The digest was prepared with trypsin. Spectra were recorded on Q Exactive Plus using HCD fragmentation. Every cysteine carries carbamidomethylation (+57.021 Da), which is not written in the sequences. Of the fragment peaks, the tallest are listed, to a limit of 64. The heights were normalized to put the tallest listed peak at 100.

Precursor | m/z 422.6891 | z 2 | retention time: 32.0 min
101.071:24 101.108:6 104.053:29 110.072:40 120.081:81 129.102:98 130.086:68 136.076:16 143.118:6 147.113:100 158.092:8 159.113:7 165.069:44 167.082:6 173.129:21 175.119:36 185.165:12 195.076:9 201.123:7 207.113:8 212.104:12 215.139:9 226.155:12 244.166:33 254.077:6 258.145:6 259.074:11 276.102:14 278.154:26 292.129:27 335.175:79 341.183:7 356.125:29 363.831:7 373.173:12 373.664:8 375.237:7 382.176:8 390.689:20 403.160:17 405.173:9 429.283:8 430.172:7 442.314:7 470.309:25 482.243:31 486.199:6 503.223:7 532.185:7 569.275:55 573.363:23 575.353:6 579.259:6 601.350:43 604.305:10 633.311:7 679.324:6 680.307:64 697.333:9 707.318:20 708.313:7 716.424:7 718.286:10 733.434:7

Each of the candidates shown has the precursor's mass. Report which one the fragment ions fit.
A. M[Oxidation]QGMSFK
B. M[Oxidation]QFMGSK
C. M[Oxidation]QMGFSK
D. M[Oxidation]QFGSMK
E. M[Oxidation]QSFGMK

E, peptide M[Oxidation]QSFGMK.

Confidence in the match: 0.99
Fragment assignments:
101.071  imm Q
101.108  imm K
104.053  imm M
120.081  imm F
129.102  y1-H2O+
130.086  y1-NH3+
147.113  y1+
212.104  b2-CH4SO+
259.074  b2-NH3+
276.102  b2+
278.154  y2+
292.129  internal SFG
335.175  y3+
390.689  parent-CH4SO++
482.243  y4+
503.223  b5-CH4SO+
569.275  y5+
679.324  y6-H2O+
680.307  y6-NH3+
697.333  y6+